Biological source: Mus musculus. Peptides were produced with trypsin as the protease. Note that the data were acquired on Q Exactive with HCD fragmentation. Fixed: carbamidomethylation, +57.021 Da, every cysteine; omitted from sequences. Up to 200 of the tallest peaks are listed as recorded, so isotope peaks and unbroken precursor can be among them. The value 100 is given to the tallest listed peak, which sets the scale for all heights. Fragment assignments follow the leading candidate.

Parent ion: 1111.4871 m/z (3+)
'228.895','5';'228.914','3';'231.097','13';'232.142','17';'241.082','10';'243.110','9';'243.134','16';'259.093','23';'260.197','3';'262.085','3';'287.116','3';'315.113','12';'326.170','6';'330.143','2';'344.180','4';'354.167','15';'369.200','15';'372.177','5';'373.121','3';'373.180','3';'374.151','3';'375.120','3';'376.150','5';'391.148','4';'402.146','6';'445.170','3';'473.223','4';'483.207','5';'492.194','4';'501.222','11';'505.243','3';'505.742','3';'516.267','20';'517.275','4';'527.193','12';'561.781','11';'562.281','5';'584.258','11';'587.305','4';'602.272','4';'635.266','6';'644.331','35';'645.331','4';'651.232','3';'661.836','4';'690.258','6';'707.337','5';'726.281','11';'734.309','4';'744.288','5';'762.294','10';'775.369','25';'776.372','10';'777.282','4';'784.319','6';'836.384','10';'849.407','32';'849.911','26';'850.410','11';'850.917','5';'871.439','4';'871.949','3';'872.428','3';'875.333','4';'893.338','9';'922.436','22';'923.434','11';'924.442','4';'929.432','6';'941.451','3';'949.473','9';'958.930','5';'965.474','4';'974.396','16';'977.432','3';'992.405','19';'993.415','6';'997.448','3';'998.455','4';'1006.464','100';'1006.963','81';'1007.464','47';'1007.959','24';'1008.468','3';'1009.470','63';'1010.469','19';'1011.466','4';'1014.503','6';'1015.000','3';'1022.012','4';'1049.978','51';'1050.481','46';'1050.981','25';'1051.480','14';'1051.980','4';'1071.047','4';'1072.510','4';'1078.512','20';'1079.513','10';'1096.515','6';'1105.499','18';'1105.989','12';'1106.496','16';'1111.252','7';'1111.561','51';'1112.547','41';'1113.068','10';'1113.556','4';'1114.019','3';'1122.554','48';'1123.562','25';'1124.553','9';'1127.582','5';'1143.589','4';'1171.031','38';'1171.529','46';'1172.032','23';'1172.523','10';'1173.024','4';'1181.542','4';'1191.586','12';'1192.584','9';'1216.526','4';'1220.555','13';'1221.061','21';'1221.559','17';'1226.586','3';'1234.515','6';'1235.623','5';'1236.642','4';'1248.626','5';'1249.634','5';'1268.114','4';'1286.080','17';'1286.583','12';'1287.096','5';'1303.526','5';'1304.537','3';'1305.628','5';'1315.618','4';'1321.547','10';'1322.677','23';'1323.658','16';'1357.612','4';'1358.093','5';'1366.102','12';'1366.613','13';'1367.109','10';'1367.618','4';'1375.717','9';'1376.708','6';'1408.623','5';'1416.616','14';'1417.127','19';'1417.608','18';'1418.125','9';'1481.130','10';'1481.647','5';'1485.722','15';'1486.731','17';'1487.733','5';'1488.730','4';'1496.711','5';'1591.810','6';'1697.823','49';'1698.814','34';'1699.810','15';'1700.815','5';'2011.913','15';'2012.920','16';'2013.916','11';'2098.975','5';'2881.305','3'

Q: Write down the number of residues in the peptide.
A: Its length is 29 residues.

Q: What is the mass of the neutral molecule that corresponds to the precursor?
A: The m/z less the proton mass (1.00728), all multiplied by 3, is 3331.439 Da.

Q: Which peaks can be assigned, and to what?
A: y2 +GR at 232.142; y3 +H at 369.200; y4 +F at 516.267; y5 +A at 587.305; y6 +G at 644.331; y7 +M at 775.369; y8 +F at 922.436; y9 +S at 1009.470; y9^2 at 505.243; y10 +L at 1122.554; y10^2 at 561.781; y11 +I at 1235.623; y12 +S at 1322.677; y12^2 at 661.836; y13 +Y at 1485.722; y15 +PD at 1697.823; y15^2 at 849.407; y16^2 +C at 929.432; y18 +PG at 2011.913; y18^2 at 1006.464; y19 +S at 2098.975; y19^2 at 1049.978; y20^2 +Q at 1114.019; y21^2 +N at 1171.031; y22^2 +V at 1220.555; y23^2 +M at 1286.080; y24^2 +C at 1366.102; y25^2 +T at 1416.616; y26^2 +E at 1481.130; b2 +EE at 259.093; b3 +L at 372.177; b4 +E at 501.222; b5 +T at 602.272; b6 +C at 762.294; b7 +M at 893.338; b8 +V at 992.405; b10 +NQ at 1234.515; b11 +S at 1321.547; y12-NH3 at 1305.628; y18-H2O^2 at 997.448; b2-H2O at 241.082; b3-H2O at 354.167; b4-H2O at 483.207; b5-H2O at 584.258; b6-H2O at 744.288; b7-H2O at 875.333; b8-H2O at 974.396; b11-H2O at 1303.526; a2 at 231.097; a3 at 344.180; a4 at 473.223; p-H2O^3 at 1105.499; NQ internal at 243.110; EL internal at 243.134; TC internal at 262.085; PGC internal at 315.113; NQS internal at 330.143; CPD internal at 373.121; PDY internal at 376.150; CMV internal at 391.148; SPGC internal at 402.146; TCMV internal at 492.194; PGCPD internal at 527.193; PGCPDY internal at 690.258; b3 isotope at 373.180; y9^2 isotope at 505.742; y4 isotope at 517.275; y10^2 isotope at 562.281; y6 isotope at 645.331; y7 isotope at 776.372; y15^2 isotope at 849.911; y15^2 2nd isotope at 850.410; y15^2 3rd isotope at 850.917; y8 isotope at 923.434; y8 2nd isotope at 924.442; b8 isotope at 993.415; y18^2 isotope at 1006.963; y18^2 2nd isotope at 1007.464; y18^2 3rd isotope at 1007.959; y9 isotope at 1010.469; y9 2nd isotope at 1011.466; y19^2 isotope at 1050.481; y19^2 2nd isotope at 1050.981; y19^2 3rd isotope at 1051.480; y10 isotope at 1123.562; y21^2 isotope at 1171.529; y21^2 2nd isotope at 1172.032; y22^2 isotope at 1221.061; y22^2 2nd isotope at 1221.559; y23^2 isotope at 1286.583; b11-H2O isotope at 1304.537; y24^2 isotope at 1366.613; y24^2 2nd isotope at 1367.109; y24^2 3rd isotope at 1367.618; y25^2 isotope at 1417.127; y13 isotope at 1486.731; y13 2nd isotope at 1487.733; y13 3rd isotope at 1488.730; y15 isotope at 1698.814; y15 2nd isotope at 1699.810; y15 3rd isotope at 1700.815; y18 isotope at 2012.920; y18 2nd isotope at 2013.916

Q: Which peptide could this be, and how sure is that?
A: EELETCMVNQSPGCPDYSILSFMGAFHGR (confidence 99%)